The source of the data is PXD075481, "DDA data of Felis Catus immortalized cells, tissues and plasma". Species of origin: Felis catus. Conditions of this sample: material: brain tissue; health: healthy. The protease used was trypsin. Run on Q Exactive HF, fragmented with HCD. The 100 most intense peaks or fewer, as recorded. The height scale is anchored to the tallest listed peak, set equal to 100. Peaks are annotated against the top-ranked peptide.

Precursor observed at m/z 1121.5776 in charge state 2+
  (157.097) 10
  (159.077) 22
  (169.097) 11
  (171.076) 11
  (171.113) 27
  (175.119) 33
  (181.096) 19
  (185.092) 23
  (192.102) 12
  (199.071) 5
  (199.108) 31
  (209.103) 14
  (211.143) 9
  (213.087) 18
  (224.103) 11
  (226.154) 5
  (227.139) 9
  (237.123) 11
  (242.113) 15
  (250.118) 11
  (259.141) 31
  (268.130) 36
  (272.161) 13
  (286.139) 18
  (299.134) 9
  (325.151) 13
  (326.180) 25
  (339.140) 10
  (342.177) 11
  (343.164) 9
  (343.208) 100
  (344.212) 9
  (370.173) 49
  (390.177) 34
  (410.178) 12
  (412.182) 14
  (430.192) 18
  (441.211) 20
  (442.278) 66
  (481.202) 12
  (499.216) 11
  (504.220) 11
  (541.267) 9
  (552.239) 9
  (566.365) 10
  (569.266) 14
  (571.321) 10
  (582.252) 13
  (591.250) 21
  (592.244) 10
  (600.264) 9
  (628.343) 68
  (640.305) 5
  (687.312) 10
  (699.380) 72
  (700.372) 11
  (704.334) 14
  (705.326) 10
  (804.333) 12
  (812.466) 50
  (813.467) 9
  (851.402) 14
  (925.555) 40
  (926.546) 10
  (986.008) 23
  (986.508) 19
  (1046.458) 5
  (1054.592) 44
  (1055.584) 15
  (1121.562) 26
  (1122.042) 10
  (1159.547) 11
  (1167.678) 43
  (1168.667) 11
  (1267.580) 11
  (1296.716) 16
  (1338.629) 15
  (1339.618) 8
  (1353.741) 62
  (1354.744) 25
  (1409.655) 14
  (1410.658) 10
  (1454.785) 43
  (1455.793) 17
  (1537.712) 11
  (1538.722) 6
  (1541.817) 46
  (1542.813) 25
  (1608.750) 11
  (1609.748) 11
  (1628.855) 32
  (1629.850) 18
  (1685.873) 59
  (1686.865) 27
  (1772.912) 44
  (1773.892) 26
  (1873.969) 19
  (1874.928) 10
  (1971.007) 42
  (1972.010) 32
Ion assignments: 175.119 = y1 +R, 343.208 = y3 +PA, 442.278 = y4 +V, 571.321 = y5 +E, 628.343 = y6 +G, 699.380 = y7 +A, 812.466 = y8 +L, 925.555 = y9 +L, 1054.592 = y10 +E, 1167.678 = y11 +L, 1296.716 = y12 +E, 1353.741 = y13 +G, 1454.785 = y14 +T, 1541.817 = y15 +S, 1628.855 = y16 +S, 1685.873 = y17 +G, 1772.912 = y18 +S, 1873.969 = y19 +T, 1971.007 = y20 +P, 986.008 = y20++, 159.077 = b2 +SA, 272.161 = b3 +L, 326.180 = y3-NH3, 169.097 = internal PA, 171.113 = internal PT-CO, 181.096 = internal PT-H2O, 199.108 = internal PT, 211.143 = internal LP, 268.130 = internal PTS-H2O, 286.139 = internal PTS, 343.164 = internal PTSG, 430.192 = internal PTSGS, 344.212 = y3 iso1, 813.467 = y8 iso1, 986.508 = y20++ iso1, 1354.744 = y13 iso1, 1455.793 = y14 iso1, 1542.813 = y15 iso1, 1629.850 = y16 iso1, 1686.865 = y17 iso1, 1972.010 = y20 iso1
Sequence: SALPTSGSSTGELELLAGEVPAR
Estimated probability: 0.99
PTMs: none
Chemical formula: C95H160N26O36
Explained intensity: 63%
Protein: ENTH domain-containing protein (EPN1, A0ABI7ZUU4)
Position in protein: 478-500
Protein's organism: Felis catus
Precursor neutral mass: 2241.141 Da
Order not fixed by the main ion series: S1-A2, P21-A22
Likely co-fragmented peptide: YTPSGQAGAAASESLFISNHAY, charge 2, m/z 1121.52; its peaks: 390.177 = y3, 504.220 = y4, 591.250 = y5, 704.334 = y6, 705.326 = b7, 851.402 = y7, 1338.629 = y12, 1538.722 = b16